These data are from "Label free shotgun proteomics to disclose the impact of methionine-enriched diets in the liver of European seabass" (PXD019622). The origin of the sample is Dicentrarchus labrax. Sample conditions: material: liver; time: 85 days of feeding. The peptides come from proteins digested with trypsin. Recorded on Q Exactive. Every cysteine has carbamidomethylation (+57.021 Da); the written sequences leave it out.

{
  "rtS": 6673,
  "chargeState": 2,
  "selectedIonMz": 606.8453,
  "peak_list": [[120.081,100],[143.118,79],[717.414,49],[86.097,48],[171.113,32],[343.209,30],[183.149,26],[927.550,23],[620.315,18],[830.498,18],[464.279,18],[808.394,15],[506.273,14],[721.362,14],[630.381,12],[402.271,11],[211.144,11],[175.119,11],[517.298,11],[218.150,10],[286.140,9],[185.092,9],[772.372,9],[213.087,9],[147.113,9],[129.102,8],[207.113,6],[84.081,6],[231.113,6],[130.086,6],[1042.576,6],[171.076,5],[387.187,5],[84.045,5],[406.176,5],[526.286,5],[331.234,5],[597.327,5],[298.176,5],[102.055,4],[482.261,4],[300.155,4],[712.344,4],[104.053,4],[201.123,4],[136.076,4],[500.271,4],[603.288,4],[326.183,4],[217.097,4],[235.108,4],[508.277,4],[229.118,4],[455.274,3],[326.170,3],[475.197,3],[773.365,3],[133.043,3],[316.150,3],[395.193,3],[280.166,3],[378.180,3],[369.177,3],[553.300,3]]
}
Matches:
* GIDPLSLDALAK: 0.99
Molecular formula: C54H93N13O18; Calculated mass: 1211.6762 Da; Cleavages seen: 10 of 11; From protein: T-complex protein 1 subunit zeta (cct6a, A0A8C4IQT0); Species: Dicentrarchus labrax; Measured neutral mass: 1211.676 Da
Matched peaks:
84.081 K-NH3 immonium
86.097 L/I immonium
129.102 y1-H2O+
130.086 y1-NH3+
143.118 a2+
147.113 y1+
171.113 b2+
183.149 int. PL-CO
185.092 int. DP-CO
201.123 y2-NH3+
211.144 int. PL
213.087 int. DP
218.150 y2+
229.118 int. ID
280.166 int. PLS-H2O
286.140 b3+
298.176 int. PLS
300.155 int. LDA
316.150 int. SLD
326.170 int. IDP
331.234 y3+
387.187 int. SLDA
402.271 y4+
455.274 y9-H2O++
464.279 y9++
500.271 y5-NH3+
517.298 y5+
526.286 int. PLSLD
597.327 int. PLSLDA
630.381 y6+
717.414 y7+
830.498 y8+
927.550 y9+
1042.576 y10+